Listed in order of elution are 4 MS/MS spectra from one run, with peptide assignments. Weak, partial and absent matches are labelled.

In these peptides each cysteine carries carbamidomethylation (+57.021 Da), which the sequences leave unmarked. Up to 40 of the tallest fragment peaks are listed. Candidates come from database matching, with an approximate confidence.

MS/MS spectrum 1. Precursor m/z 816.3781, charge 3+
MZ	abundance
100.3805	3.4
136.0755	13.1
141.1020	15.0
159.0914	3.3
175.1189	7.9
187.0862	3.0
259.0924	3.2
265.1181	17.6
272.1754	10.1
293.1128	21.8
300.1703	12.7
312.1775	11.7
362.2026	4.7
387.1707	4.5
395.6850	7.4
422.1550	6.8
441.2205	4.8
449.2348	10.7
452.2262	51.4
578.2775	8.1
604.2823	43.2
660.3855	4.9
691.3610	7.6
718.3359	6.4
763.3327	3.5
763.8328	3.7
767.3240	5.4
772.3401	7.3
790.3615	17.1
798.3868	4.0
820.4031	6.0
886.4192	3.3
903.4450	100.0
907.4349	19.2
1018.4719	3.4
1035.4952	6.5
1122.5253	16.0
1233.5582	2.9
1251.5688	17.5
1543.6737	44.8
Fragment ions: nothing assigned
Best hit: no peptide assigned

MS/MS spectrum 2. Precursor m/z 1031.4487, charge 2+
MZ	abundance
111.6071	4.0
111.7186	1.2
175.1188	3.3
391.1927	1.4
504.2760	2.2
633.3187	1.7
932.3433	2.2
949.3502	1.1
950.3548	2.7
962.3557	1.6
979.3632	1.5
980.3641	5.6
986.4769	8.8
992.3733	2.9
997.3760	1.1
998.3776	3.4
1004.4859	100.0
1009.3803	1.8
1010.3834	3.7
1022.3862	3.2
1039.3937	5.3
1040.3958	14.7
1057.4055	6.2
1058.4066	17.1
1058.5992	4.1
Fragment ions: nothing assigned
Best hit: no peptide assigned

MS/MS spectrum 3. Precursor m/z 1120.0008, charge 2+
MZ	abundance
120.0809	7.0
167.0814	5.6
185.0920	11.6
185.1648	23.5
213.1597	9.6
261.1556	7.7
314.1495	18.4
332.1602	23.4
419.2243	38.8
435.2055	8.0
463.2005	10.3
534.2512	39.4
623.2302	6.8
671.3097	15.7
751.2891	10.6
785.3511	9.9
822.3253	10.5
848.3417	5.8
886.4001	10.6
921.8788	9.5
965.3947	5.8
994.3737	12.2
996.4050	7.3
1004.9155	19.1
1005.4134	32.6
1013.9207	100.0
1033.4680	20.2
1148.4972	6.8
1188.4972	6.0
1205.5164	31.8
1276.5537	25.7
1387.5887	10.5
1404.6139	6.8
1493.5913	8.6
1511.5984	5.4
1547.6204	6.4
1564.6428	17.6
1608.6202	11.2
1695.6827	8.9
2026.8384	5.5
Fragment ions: nothing assigned
Best hit: unassigned

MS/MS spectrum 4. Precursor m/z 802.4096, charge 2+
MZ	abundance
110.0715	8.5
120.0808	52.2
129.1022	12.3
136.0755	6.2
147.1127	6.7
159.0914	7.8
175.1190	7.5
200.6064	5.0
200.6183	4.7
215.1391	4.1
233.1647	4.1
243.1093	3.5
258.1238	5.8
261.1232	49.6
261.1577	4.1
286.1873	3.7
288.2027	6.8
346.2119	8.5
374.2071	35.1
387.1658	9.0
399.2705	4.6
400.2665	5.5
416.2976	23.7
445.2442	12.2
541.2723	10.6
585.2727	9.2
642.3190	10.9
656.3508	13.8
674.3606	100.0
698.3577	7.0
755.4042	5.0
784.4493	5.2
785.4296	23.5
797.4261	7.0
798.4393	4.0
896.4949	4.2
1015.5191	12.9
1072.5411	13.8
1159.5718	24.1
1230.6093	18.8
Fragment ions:
| m/z | ion |
|---|---|
| 129.1022 | y1-H2O |
| 147.1127 | y1 |
| 261.1232 | b2 |
| 346.2119 | a3 |
| 374.2071 | b3 |
| 698.3577 | b7-H2O |
| 1072.5411 | y9 |
| 1230.6093 | y11 |
Best hit: M(+15.99)LLSAPSENDRVQK, 0.35; alternatively M(+15.99)LLASPSENDRVQK, 0.20

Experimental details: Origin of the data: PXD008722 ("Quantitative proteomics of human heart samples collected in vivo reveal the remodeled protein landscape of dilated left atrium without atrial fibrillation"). Taxonomy: Homo sapiens. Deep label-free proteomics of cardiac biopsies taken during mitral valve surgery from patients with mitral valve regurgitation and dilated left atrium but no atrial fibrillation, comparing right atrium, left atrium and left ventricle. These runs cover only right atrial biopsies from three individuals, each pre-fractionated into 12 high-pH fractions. Recorded for this sample: material: right atrium biopsy; clinical group: mitral valve regurgitation; fraction: 5. Proteins were digested with trypsin. Mass spectrometer Q Exactive, fragmentation HCD.